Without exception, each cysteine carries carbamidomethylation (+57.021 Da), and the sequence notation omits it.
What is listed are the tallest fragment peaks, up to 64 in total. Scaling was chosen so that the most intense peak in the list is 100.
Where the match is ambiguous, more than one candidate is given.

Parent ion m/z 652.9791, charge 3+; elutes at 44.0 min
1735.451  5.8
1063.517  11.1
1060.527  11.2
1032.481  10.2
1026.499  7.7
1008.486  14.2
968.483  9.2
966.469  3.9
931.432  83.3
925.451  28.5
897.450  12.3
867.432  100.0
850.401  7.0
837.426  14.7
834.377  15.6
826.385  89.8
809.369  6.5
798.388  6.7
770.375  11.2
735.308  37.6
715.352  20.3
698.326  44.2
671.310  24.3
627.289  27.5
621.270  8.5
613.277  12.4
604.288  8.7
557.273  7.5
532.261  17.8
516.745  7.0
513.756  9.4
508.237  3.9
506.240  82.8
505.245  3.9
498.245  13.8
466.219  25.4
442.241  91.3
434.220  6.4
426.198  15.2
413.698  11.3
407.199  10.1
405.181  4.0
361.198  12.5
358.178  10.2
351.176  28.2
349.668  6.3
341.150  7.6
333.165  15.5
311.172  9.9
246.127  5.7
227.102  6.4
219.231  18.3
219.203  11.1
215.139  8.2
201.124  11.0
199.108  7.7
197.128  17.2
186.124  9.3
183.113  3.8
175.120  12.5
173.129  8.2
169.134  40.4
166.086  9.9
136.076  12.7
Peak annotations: y1 +R at 175.12, y4 +PSM(ox) at 506.24, y5 +D at 621.27, y6 +N at 735.31, y7 +V at 834.38, y8 +P at 931.43, y8 2+ at 466.22, y9 +T at 1032.48, y9 2+ at 516.75, b3 +NVH at 351.18, b4 +F at 498.25, b5 +E at 627.29, b6 +A at 698.33, b6 2+ at 349.67, b7 +Q at 826.39, b7 2+ at 413.70, b8 +V at 925.45, b9 +T at 1026.50, b9 2+ at 513.76, y4-CH4SO at 442.24, y6-CH4SO at 671.31, y7-CH4SO at 770.38, y8-CH4SO at 867.43, y8-CH4SO 2+ at 434.22, y9-CH4SO at 968.48, y9-NH3 2+ at 508.24, y10-H2O 2+ at 557.27, b3-H2O at 333.17, b6-NH3 2+ at 341.15, b7-NH3 at 809.37, b7-NH3 2+ at 405.18, b9-H2O at 1008.49, b9-NH3 2+ at 505.25, a2 at 186.12, a7 at 798.39, int(PV-CO) at 169.13, int(VT-CO) at 173.13, int(VT-H2O) at 183.11, int(PV) at 197.13, int(TP) at 199.11, int(VT) at 201.12, int(PVN) at 311.17, int(PVND) at 426.20
Possible identities:
1. NVHFEAQVTPVNDPSM(ox)R (99%)
PTMs: oxidation on M16 | Formula: C83H129N25O28S | Explained intensity: 81% | Bonds covered: 12 of 16 | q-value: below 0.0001 | Protein's organism: Drosophila melanogaster | Order not shown by the fragments: N1-H3, P14-M16

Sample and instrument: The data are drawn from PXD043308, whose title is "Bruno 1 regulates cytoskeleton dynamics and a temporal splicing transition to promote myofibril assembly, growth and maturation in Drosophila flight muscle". The biological source of the sample is Drosophila melanogaster. Enzyme used for proteolysis: trypsin. Instrument: Q Exactive HF (fragmentation by HCD).